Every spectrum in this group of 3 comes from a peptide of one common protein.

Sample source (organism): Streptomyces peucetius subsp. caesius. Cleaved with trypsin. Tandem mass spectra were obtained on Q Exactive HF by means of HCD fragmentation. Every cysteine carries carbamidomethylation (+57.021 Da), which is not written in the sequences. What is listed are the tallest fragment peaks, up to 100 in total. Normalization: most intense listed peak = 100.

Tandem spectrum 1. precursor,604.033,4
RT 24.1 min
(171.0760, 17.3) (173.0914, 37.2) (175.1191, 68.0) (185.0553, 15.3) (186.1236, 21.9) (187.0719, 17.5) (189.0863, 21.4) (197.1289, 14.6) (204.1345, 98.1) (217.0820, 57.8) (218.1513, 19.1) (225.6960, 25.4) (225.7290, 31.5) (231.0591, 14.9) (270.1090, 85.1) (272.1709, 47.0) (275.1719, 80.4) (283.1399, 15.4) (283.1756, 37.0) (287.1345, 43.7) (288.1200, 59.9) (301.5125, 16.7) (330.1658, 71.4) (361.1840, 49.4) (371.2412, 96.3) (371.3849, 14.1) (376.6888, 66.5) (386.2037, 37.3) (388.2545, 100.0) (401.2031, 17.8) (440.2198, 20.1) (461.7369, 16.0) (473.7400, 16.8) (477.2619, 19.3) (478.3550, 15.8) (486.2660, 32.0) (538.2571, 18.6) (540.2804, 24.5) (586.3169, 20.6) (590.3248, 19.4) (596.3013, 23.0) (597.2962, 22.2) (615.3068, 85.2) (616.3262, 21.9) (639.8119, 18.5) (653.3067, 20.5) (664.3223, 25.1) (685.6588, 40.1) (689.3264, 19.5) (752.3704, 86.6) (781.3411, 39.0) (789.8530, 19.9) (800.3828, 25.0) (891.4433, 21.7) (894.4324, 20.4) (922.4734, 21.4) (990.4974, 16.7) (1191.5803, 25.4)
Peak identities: 175.1191 -> y1 | 272.1709 -> y2 | 371.2412 -> y3 | 186.1236 -> y3(2+) | 486.2660 -> y4 | 615.3068 -> y5 | 752.3704 -> y6 | 376.6888 -> y6(2+) | 922.4734 -> y8 | 461.7369 -> y8(2+) | 789.8530 -> y13(2+) | 653.3067 -> y17(3+) | 685.6588 -> y18(3+) | 173.0914 -> b2 | 288.1200 -> b3 | 597.2962 -> y5-18 | 1191.5803 -> y11-64 | 781.3411 -> y13-17(2+) | 270.1090 -> b3-18 | 187.0719 -> int(DA) | 189.0863 -> int(TD-28) | 197.1289 -> int(VP) | 217.0820 -> int(TD) | 283.1756 -> int(PGK)
Putative IDs:
1. ATDAPGKGHHWGM[Oxidation]EAVHEDVPR - high

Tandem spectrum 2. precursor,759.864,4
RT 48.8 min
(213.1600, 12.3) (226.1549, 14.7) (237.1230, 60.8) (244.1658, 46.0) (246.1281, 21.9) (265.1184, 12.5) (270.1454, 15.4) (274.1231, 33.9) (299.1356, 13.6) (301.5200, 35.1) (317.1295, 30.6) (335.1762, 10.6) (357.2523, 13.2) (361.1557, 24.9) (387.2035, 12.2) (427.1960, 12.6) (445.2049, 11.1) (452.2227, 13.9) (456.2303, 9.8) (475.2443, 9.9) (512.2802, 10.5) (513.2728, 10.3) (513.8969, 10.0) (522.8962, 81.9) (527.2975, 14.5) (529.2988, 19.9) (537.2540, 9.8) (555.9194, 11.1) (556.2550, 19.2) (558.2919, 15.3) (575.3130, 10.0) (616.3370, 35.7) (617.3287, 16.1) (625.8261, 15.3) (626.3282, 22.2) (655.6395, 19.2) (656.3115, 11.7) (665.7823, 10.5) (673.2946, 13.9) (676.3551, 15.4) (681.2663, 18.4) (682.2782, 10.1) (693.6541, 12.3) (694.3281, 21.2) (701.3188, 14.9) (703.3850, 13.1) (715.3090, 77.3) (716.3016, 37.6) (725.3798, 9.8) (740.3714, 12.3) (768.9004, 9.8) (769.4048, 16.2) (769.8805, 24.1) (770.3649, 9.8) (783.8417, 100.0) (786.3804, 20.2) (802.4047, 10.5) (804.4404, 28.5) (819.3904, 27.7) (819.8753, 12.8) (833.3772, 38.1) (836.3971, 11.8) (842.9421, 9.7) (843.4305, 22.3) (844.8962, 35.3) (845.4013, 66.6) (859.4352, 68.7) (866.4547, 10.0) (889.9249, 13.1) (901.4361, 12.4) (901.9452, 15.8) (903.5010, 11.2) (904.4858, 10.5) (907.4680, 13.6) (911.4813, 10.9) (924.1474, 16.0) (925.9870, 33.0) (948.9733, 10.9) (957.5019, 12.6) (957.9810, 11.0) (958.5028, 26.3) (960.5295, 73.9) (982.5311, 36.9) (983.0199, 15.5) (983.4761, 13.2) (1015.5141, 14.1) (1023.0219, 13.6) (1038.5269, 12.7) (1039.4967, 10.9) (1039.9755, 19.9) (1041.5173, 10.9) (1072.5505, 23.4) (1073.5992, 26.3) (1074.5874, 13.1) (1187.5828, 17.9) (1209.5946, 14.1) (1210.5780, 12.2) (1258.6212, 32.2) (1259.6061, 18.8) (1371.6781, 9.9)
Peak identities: 244.1658 -> y2 | 357.2523 -> y3 | 529.2988 -> y5 | 616.3370 -> y6 | 802.4047 -> y7 | 859.4352 -> y8 | 958.5028 -> y9 | 1015.5141 -> y10 | 1072.5505 -> y11 | 1187.5828 -> y12 | 1258.6212 -> y13 | 1371.6781 -> y14 | 681.2663 -> b5 | 665.7823 -> b11(2+) | 715.3090 -> b12(2+) | 783.8417 -> b13(2+) | 522.8962 -> b13(3+) | 833.3772 -> b14(2+) | 555.9194 -> b14(3+) | 889.9249 -> b15(2+) | 655.6395 -> b17(3+) | 1039.9755 -> b19(2+) | 693.6541 -> b19(3+) | 226.1549 -> y2-18 | 512.2802 -> y5-17 | 556.2550 -> b14(3+) 13C
Putative IDs:
1. RDYMDESGGRYVHVIADGGVGWSGDLPK - high
Probably mixed in: SGTAQIGVTGLAVMGR (2+, m/z 759.41): 445.2049 -> b5 | 558.2919 -> b6 | 804.4404 -> y8 | 960.5295 -> y10

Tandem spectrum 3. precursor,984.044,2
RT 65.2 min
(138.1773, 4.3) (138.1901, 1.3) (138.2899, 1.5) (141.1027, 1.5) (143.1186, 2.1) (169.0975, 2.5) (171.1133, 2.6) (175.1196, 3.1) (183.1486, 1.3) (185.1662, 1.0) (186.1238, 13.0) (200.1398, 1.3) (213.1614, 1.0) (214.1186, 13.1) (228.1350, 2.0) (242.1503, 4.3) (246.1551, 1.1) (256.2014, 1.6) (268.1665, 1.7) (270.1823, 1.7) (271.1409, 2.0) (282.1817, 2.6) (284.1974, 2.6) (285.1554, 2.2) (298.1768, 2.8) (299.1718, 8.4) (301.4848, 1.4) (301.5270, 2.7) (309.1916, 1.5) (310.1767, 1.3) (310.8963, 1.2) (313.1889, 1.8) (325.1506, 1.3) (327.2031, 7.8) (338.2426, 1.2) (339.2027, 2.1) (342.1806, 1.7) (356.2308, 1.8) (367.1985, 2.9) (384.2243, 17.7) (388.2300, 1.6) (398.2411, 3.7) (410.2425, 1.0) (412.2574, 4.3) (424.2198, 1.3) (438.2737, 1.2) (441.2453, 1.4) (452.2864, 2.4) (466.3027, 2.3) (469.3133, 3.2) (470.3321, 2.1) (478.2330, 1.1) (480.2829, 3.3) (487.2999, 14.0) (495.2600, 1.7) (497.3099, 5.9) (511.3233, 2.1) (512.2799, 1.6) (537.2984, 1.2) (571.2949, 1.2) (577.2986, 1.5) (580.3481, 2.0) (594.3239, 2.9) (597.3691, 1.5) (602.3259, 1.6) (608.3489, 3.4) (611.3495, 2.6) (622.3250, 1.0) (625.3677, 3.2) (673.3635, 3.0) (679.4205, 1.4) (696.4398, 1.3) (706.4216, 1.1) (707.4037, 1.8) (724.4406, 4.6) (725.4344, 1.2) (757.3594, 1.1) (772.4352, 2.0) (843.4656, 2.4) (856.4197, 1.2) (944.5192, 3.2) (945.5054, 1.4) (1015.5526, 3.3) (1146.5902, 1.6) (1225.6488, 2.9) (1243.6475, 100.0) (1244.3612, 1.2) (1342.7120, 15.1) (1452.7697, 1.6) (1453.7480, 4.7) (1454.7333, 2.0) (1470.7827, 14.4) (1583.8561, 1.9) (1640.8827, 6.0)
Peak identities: 175.1196 -> y1 | 246.1551 -> y2 | 388.2300 -> y4 | 487.2999 -> y5 | 602.3259 -> y6 | 673.3635 -> y7 | 772.4352 -> y8 | 843.4656 -> y9 | 944.5192 -> y10 | 1015.5526 -> y11 | 1146.5902 -> y12 | 1243.6475 -> y13 | 622.3250 -> y13(2+) | 1342.7120 -> y14 | 1470.7827 -> y15 | 1583.8561 -> y16 | 1640.8827 -> y17 | 214.1186 -> b2 | 327.2031 -> b3 | 384.2243 -> b4 | 497.3099 -> b5 | 625.3677 -> b6 | 724.4406 -> b7 | 1225.6488 -> y13-18 | 1452.7697 -> y15-18 | 1453.7480 -> y15-17 | 309.1916 -> b3-18 | 310.1767 -> b3-17 | 367.1985 -> b4-17 | 480.2829 -> b5-17 | 706.4216 -> b7-18 | 707.4037 -> b7-17 | 186.1238 -> a2 | 356.2308 -> a4 | 469.3133 -> a5 | 597.3691 -> a6 | 696.4398 -> a7 | 143.1186 -> int(LG-28) | 171.1133 -> int(LG) | 185.1662 -> int(VL-28) | 200.1398 -> int(QV-28) | 213.1614 -> int(VL) | 228.1350 -> int(QV) | 242.1503 -> int(IQ) | 270.1823 -> int(VLG) | 284.1974 -> int(LGI) | 299.1718 -> int(GIQ) | 313.1889 -> int(VAAA) | 398.2411 -> int(GIQV) | 412.2574 -> int(LGIQ) | 438.2737 -> int(IQVP) | 571.2949 -> int(PMATAV)
Putative IDs:
1. NVLGIQVPMATAVADVAAAR - high

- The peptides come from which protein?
  GuaB3 family IMP dehydrogenase-related protein (OGH68_21810, A0ABY6ID05).

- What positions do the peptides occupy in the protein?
  NVLGIQVPMATAVADVAAAR (226-245), RDYMDESGGRYVHVIADGGVGWSGDLPK (246-273), ATDAPGKGHHWGMEAVHEDVPR (291-312).

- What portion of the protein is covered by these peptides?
  Covered: 70 of 374 residues = 19%.